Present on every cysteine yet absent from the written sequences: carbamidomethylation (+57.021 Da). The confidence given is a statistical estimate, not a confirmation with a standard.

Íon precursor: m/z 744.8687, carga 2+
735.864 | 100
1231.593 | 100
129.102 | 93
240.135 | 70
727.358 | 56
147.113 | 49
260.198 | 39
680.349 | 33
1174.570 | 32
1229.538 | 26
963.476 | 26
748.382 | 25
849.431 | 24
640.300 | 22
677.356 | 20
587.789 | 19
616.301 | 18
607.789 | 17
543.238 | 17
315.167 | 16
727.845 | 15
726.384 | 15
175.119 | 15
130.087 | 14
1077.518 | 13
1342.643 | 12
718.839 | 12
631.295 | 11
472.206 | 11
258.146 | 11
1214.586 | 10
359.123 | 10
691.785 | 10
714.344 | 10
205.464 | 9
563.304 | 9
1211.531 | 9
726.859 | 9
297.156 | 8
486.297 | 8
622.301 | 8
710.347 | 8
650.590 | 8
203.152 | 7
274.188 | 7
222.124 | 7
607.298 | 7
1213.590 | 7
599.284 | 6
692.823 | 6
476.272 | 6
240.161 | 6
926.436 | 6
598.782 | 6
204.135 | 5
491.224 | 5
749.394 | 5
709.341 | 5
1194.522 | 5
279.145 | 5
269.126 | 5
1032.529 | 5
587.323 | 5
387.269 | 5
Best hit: EKGPNNTANSSEIK - 99%
Mods: none
Chemical formula: C60H101N19O25
Explained intensity: 70%
Bond coverage: 11 of 13
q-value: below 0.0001
Protein's organism: Homo sapiens
Fragment annotation:
- 129.102: y1-H2O
- 130.087: y1-NH3
- 147.113: y1
- 240.135: b2-H2O
- 258.146: b2
- 260.198: y2
- 269.126: int. GPN
- 297.156: b3-H2O
- 315.167: b3
- 476.272: y4
- 563.304: y5
- 587.789: y11++
- 607.298: y12-H2O++
- 607.789: y12-NH3++
- 616.301: y12++
- 622.301: b6-H2O
- 640.300: b6
- 680.349: y13++
- 735.864: precursor-H2O++
- 748.382: y7
- 849.431: y8
- 926.436: b9
- 963.476: y9
- 1077.518: y10
- 1174.570: y11
- 1211.531: b12-H2O
- 1213.590: y12-H2O
- 1214.586: y12-H2O isotope
- 1229.538: b12
- 1231.593: y12

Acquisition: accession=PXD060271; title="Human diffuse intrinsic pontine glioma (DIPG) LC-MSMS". Taxon: Homo sapiens. The protease used was trypsin. Acquisition details: instrument Q Exactive HF, fragmentation HCD.